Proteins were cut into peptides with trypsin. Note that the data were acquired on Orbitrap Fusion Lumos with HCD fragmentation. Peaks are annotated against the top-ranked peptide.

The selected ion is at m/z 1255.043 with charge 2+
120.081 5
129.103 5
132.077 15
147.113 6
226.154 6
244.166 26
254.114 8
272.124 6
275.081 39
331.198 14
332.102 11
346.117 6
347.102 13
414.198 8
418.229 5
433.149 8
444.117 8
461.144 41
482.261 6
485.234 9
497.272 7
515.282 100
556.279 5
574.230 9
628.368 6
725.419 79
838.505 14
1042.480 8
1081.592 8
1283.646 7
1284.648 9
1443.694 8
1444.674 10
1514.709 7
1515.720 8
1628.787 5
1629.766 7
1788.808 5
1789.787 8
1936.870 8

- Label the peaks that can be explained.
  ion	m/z
y1	147.113
y2	244.166
y3	331.198
y4	418.229
y5	515.282
y6	628.368
y7	725.419
y8	838.505
y10	1081.592
y12	1283.646
y13	1443.694
y14	1514.709
y16	1788.808
b2	275.081
b3	332.102
b4	461.144
b5	574.230
y1-H2O	129.103
y2-H2O	226.154
y5-H2O	497.272
b4-NH3	444.117
a4	433.149
internal PSS-H2O	254.114
internal PSS	272.124
internal C[Carbamidomethyl]NA	346.117
internal C[Carbamidomethyl]GE	347.102
internal PLPSS	482.261
immonium F	120.081
y12 M+1	1284.648
y14 M+1	1515.720

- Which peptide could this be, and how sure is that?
  NC[Carbamidomethyl]GEIFC[Carbamidomethyl]NAC[Carbamidomethyl]SDNELPLPSSPK (almost certain, 99%)